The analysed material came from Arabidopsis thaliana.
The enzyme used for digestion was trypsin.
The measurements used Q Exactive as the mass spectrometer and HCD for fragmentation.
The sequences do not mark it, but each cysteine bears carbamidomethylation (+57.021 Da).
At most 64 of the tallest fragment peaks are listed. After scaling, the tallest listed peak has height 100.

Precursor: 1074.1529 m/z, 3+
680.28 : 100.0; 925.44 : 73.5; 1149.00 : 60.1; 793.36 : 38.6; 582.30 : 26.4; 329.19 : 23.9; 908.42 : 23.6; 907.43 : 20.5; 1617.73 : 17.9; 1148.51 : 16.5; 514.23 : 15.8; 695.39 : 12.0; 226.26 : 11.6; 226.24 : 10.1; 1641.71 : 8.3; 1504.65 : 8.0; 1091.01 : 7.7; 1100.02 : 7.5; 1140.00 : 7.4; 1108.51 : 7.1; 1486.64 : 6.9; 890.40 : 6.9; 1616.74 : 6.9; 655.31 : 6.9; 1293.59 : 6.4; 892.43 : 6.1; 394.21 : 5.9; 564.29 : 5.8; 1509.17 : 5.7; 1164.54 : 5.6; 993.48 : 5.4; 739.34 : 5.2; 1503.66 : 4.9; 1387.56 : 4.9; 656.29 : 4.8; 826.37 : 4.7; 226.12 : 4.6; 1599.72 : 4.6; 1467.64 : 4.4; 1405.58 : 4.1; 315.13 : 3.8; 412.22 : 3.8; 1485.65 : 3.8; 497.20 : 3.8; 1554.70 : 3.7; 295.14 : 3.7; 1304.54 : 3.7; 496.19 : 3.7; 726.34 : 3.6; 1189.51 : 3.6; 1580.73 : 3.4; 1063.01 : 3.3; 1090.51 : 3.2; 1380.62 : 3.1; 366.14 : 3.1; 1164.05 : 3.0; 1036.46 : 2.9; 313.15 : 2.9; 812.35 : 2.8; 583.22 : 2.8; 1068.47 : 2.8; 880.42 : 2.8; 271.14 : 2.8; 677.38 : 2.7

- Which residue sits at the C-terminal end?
  Arginine (R).

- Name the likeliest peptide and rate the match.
  AQANEPQSVPETNNVSSSSGQDTVLPSS[+79.9663]PGR (0.95)

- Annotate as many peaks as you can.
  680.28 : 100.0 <y6>; 925.44 : 73.5 <b9>; 1149.00 : 60.1 <n/a>; 793.36 : 38.6 <y7>; 582.30 : 26.4 <y6-98>; 329.19 : 23.9 <y3>; 908.42 : 23.6 <b9-17>; 907.43 : 20.5 <b9-18>; 1617.73 : 17.9 <n/a>; 1148.51 : 16.5 <y22^2+>; 514.23 : 15.8 <b5>; 695.39 : 12.0 <y7-98>; 226.26 : 11.6 <n/a>; 226.24 : 10.1 <n/a>; 1641.71 : 8.3 <y16>; 1504.65 : 8.0 <n/a>; 1091.01 : 7.7 <n/a>; 1100.02 : 7.5 <n/a>; 1140.00 : 7.4 <y22-17^2+>; 1108.51 : 7.1 <y10>; 1486.64 : 6.9 <n/a>; 890.40 : 6.9 <n/a>; 1616.74 : 6.9 <n/a>; 655.31 : 6.9 <int PETNNV>; 1293.59 : 6.4 <y12>; 892.43 : 6.1 <y8>; 394.21 : 5.9 <n/a>; 564.29 : 5.8 <n/a>; 1509.17 : 5.7 <n/a>; 1164.54 : 5.6 <n/a>; 993.48 : 5.4 <y9>; 739.34 : 5.2 <b7>; 1503.66 : 4.9 <n/a>; 1387.56 : 4.9 <n/a>; 656.29 : 4.8 <n/a>; 826.37 : 4.7 <b8>; 226.12 : 4.6 <int PQ>; 1599.72 : 4.6 <n/a>; 1467.64 : 4.4 <y14>; 1405.58 : 4.1 <n/a>; 315.13 : 3.8 <int ANE>; 412.22 : 3.8 <int PQSV>; 1485.65 : 3.8 <n/a>; 497.20 : 3.8 <b5-17>; 1554.70 : 3.7 <n/a>; 295.14 : 3.7 <int PQS-18>; 1304.54 : 3.7 <n/a>; 496.19 : 3.7 <y4>; 726.34 : 3.6 <n/a>; 1189.51 : 3.6 <n/a>; 1580.73 : 3.4 <n/a>; 1063.01 : 3.3 <n/a>; 1090.51 : 3.2 <n/a>; 1380.62 : 3.1 <y13>; 366.14 : 3.1 <n/a>; 1164.05 : 3.0 <n/a>; 1036.46 : 2.9 <n/a>; 313.15 : 2.9 <int PQS>; 812.35 : 2.8 <y16-18^2+>; 583.22 : 2.8 <y5>; 1068.47 : 2.8 <prec-17^3+>; 880.42 : 2.8 <n/a>; 271.14 : 2.8 <b3>; 677.38 : 2.7 <n/a>